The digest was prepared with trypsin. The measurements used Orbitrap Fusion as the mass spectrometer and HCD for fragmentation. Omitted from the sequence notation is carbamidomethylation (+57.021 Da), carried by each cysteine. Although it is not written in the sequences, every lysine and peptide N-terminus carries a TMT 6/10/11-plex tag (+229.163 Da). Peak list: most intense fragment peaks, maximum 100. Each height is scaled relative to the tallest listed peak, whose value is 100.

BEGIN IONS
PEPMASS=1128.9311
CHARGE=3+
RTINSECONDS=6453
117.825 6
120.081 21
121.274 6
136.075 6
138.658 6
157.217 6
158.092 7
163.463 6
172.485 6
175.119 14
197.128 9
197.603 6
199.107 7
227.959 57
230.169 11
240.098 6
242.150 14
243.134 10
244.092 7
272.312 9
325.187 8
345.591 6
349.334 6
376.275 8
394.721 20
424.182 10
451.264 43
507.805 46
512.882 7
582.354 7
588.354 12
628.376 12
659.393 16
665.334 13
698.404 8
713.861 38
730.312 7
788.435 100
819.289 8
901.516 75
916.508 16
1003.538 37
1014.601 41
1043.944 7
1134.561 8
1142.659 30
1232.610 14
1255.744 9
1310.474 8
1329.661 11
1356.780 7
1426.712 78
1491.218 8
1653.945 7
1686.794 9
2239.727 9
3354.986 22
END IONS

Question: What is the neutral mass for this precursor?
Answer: Taking the proton mass 1.00728 off the m/z and then multiplying by 3 gives 3383.771 Da.

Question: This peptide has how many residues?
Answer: Residues: 30.

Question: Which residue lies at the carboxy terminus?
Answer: R = arginine.

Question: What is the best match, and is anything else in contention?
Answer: GSTIAEILQLTGVSVEMPPNDSPSETITLR
Match confidence: 99%

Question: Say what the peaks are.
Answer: 158.092: y1-NH3; 175.119: y1; 230.169: whole tag; 242.150: int. LQ; 243.134: int. EI; 424.182: int. PPND; 588.354: b4; 659.393: b5; 665.334: y12^2; 713.861: y13^2; 788.435: b6; 901.516: b7; 916.508: y8; 1003.538: y9; 1014.601: b8; 1142.659: b9; 1232.610: y11; 1255.744: b10; 1329.661: y12; 1356.780: b11; 1426.712: y13; 1686.794: y15

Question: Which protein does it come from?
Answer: Drosophila dodeca-satellite protein 1 (Dp1, Q9U982), residues 333 to 362.